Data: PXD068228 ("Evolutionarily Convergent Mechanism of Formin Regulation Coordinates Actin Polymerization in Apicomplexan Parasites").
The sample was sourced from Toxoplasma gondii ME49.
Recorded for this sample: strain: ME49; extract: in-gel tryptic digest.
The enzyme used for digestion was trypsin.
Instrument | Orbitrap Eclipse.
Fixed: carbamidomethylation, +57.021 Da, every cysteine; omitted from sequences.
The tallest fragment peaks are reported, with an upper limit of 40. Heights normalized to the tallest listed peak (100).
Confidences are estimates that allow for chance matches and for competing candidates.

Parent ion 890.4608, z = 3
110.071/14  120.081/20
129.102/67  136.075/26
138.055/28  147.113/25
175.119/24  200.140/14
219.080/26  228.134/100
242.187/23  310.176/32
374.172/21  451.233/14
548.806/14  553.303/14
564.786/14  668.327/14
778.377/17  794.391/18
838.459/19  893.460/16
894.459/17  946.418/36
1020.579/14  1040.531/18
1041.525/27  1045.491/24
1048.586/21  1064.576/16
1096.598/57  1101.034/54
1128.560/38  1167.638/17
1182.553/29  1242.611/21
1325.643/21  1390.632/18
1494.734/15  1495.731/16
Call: LNIKPFEYGLAIQHVYDDGSVYK
Probability: 90%
Mods: none | Formula: C125H185N29O36 | Calculated monoisotopic mass: 2668.3537 Da | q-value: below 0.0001 | Source protein: 60S acidic ribosomal protein P0 (RPP0, A0A125YFP1) | Protein positions: 179-201 | Precursor neutral mass: 2668.361 Da
What each peak is:
m/z 147.113: y1
m/z 310.176: y2
m/z 553.303: y5
m/z 668.327: y6
m/z 946.418: y8
m/z 1045.491: y9
m/z 1182.553: y10
m/z 1494.734: y13
m/z 1101.034: y19^2
m/z 228.134: b2
m/z 129.102: y1-H2O
m/z 200.140: a2
m/z 242.187: int(IK)
m/z 374.172: int(PFE)
m/z 110.071: imm. H
m/z 120.081: imm. F
m/z 136.075: imm. Y
m/z 1495.731: y13+i